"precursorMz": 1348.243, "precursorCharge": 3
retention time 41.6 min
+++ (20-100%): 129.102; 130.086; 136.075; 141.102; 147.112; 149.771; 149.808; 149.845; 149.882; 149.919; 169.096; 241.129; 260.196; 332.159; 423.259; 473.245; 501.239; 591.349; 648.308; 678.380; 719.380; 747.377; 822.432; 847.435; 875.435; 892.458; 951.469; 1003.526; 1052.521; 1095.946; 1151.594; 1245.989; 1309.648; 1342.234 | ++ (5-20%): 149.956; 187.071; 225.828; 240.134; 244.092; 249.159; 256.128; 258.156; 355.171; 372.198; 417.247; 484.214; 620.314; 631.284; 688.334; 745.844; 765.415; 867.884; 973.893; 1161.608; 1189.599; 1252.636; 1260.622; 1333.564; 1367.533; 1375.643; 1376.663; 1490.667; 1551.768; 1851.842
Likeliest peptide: TRNEFVQKGEADDEDDDEDGQ(-17.03)DNQGTVTEGSSPAYLK
Estimated confidence: toss-up
Alternatives: TRNEFVQKGEADDEDDDEDGQDN(-17.03)QGTVTEGSSPAYLK [long shot]; TRNEFVQKGEADDEDDDEDGQDNQ(-17.03)GTVTEGSSPAYLK [long shot]
Same sequence; the site is what is uncertain.
Measured neutral mass: 4041.707 Da
Explained peaks for the leading candidate:
129.102 → y1-H2O
130.086 → y1-NH3
136.075 → imm. Y
141.102 → int. PA-CO
147.112 → y1
169.096 → int. PA
187.071 → int. GE
241.129 → b2-NH3
244.092 → int. NE
256.128 → int. SPA
258.156 → b2
260.196 → y2
332.159 → int. PAY
355.171 → b3-NH3
372.198 → b3
423.259 → y3
473.245 → a4
484.214 → b4-NH3
501.239 → b4
591.349 → y5
620.314 → a5
631.284 → b5-NH3
648.308 → b5
678.380 → y6
688.334 → b12(2+)
719.380 → a6
745.844 → b13(2+)
747.377 → b6
765.415 → y7
822.432 → y8
847.435 → a7
867.884 → b15(2+)
875.435 → b7
951.469 → y9
973.893 → b17-H2O(2+)
1003.526 → b8
1052.521 → y10
1095.946 → b19-H2O(2+)
1151.594 → y11
1189.599 → b10
1252.636 → y12
1260.622 → b11
1309.648 → y13
1342.234 → precursor-H2O(3+)
1367.533 → b24(2+)
1375.643 → b12
1490.667 → b13
1551.768 → y15

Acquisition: Source species: Homo sapiens. Recorded for this sample: strain: Expi293F; material: purified recombinant PBAF complex bound to acetylated nucleosome; treatment: DSS cross-linking with ADP-BeF3. Digestion protease: trypsin. Spectra from Q Exactive, fragmentation method HCD.